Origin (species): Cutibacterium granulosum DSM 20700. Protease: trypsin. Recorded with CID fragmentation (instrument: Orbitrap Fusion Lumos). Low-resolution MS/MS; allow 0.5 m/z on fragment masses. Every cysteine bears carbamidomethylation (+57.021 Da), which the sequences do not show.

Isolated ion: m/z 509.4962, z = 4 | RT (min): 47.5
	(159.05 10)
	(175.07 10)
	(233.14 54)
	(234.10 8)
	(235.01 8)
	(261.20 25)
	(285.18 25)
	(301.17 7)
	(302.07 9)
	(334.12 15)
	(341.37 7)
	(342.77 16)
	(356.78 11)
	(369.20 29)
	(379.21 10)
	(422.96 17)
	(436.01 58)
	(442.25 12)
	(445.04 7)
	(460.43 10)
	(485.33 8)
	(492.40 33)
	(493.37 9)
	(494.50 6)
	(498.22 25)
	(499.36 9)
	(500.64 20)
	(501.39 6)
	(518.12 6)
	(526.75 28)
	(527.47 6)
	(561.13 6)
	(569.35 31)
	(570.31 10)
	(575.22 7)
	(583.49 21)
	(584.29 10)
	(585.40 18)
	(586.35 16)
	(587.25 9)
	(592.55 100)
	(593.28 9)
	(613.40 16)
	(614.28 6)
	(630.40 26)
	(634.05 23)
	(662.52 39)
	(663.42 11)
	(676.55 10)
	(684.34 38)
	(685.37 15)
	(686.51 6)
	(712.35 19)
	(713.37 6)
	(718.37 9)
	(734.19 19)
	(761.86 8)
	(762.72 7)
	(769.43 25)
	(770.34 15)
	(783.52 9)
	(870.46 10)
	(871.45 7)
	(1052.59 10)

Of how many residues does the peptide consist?
17 residues.

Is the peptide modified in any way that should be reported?
No modifications to list.

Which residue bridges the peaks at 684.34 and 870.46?
The two peaks differ by 186.12; this matches tryptophan (W), residue mass 186.08.

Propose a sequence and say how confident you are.
FIDHAQGPWIWDAEGHR
Match probability: 0.99

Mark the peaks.
ion	m/z
y1	175.07
y3	369.20
y4	498.22
y5	569.35
y5++	285.18
y6	684.34
y6++	342.77
y7	870.46
y8++	492.40
y9++	585.40
y10++	634.05
y11++	662.52
y11+++	442.25
y13++	761.86
y15+++	592.55
b2	261.20
b6	712.35
b6++	356.78
b9	1052.59
b9++	526.75
b10++	583.49
b11++	676.55
b12++	734.19
a2	233.14
a4	485.33
y7++ or y11-H2O+++	436.01
b7 or b13++	769.43
immonium W	159.05
y4 M+1	499.36
y5 M+1	570.31
y6 M+1	685.37
b6 M+1	713.37
y7 M+1	871.45